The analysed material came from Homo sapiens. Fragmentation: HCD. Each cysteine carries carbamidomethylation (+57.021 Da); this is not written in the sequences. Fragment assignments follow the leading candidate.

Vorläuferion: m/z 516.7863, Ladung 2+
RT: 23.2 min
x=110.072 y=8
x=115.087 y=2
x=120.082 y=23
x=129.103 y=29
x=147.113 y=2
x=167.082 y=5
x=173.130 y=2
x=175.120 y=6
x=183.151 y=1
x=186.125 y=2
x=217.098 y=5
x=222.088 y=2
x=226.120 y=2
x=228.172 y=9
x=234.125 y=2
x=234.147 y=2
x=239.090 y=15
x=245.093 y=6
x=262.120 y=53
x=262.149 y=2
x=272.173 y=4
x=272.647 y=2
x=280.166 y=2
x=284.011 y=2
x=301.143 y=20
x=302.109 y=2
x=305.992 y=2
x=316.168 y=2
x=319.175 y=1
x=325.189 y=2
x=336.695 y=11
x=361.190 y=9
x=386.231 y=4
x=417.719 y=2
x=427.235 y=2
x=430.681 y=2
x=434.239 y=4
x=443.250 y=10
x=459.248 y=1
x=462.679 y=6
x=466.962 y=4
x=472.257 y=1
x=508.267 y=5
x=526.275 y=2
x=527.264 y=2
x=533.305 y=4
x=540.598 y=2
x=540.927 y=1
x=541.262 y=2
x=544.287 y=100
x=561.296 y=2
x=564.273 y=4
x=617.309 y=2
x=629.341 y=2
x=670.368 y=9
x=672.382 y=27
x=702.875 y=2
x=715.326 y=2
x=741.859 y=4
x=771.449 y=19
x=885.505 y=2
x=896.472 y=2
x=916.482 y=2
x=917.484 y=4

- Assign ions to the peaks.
  immonium F at 120.082, y1 at 175.120, PQ internal at 226.120, VK internal at 228.172, a2 at 234.125, b2-NH3 at 245.093, b2 at 262.120, y2 at 262.149, y5++ at 272.647, y3 at 319.175, y6++ at 336.695, b3 at 361.190, y7++ at 386.231, y8++ at 443.250, b4-NH3 at 472.257, precursor-NH3++ at 508.267, y5-H2O at 526.275, y5-NH3 at 527.264, y5 at 544.287, y6 at 672.382, y7 at 771.449, y8 at 885.505

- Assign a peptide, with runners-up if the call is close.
  FNVKPQGSR (prob. 99%)

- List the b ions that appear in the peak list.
  b2 and b3.

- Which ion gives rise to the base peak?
  You are looking at y5 at m/z 544.287, which corresponds to the last 5 residues (PQGSR), charge 1+.